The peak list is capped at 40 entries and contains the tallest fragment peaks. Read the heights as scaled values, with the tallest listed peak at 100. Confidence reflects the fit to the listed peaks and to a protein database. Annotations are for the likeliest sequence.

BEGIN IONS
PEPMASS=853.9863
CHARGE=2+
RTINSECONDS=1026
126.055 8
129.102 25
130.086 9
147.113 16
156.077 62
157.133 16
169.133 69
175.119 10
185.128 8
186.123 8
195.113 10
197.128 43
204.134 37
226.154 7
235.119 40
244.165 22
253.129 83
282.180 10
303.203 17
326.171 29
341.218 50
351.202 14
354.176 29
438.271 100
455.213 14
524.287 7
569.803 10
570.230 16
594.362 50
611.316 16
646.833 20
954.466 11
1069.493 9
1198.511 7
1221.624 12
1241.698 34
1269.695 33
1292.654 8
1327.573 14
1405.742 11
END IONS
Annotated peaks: y(1) at 147.113; y(2) at 244.165; y(3) at 341.218; y(4) at 438.271; b(11) at 1269.695; y(1)-18 at 129.102; y(1)-17 at 130.086; y(2)-18 at 226.154; b(10)-18^2 at 569.803; a(11) at 1241.698
Top candidate: GRPK[+58.0055]APQVYTIPPPK
Confidence: 0.30
Other contenders: FGTRLVGATATPPPPPK (0.05)

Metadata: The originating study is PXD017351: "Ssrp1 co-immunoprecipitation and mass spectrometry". This one is from Mus musculus. Sample details: strain: E14 embryonic stem cells; material: cells; treatment: bait: 3HA-Ssrp1; extract: anti-HA immunoprecipitation. enzyme=trypsin. Spectra were acquired by HCD fragmentation; the instrument was Q Exactive.